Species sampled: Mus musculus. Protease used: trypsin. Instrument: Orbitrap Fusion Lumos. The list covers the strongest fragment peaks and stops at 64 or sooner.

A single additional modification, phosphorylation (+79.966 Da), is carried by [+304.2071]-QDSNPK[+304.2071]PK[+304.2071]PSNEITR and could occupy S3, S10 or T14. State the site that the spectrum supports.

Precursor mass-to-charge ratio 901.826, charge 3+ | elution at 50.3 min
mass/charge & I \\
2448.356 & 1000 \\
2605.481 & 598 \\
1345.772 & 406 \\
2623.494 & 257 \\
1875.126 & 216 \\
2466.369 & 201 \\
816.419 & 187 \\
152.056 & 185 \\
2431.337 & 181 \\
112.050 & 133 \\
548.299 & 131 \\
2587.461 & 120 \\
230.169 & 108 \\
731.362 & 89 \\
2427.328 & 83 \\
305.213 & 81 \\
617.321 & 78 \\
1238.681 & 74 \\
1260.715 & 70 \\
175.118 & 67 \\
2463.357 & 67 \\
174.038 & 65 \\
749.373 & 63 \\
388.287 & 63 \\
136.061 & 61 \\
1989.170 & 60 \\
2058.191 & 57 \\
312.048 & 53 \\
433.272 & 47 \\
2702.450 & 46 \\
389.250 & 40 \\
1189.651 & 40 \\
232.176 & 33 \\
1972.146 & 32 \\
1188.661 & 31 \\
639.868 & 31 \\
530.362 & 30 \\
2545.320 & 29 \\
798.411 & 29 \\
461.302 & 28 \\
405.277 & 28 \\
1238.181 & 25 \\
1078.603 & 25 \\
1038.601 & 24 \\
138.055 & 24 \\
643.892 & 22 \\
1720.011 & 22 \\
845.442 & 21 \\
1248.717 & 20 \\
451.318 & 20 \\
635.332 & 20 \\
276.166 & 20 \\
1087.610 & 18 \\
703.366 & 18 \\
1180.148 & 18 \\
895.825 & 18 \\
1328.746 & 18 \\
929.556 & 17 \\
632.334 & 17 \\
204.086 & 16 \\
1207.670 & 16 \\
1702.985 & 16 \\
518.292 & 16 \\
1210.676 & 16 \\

The modification resides on S3; written in full, [+304.2071]-QDS[+79.9663]NPK[+304.2071]PK[+304.2071]PSNEITR. Evidence: y7 at 816.419, y9 at 1345.772 and y11 at 1875.126. Fits S3. Does not fit S10. Checked against y7 at 816.419, y9 at 1345.772 and y11 at 1875.126: S3 fits, no fit for T14.

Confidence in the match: very strong, 99%
Interpreted peaks: 175.118 [y1], 276.166 [y2], 305.213 [intact tag], 389.250 [y3], 405.277 [a1], 433.272 [b1], 518.292 [y4], 548.299 [b2], 617.321 [b3-H3PO4], 632.334 [y5], 731.362 [b4-H3PO4], 798.411 [y7-H2O], 816.419 [y7], 895.825 [precursor-H2O^3], 929.556 [y11-NH3^2], 1248.717 [y8], 1260.715 [b6-H3PO4], 1328.746 [y9-NH3], 1345.772 [y9], 1875.126 [y11], 1972.146 [y12-NH3], 1989.170 [y12], 2058.191 [y13-H3PO4]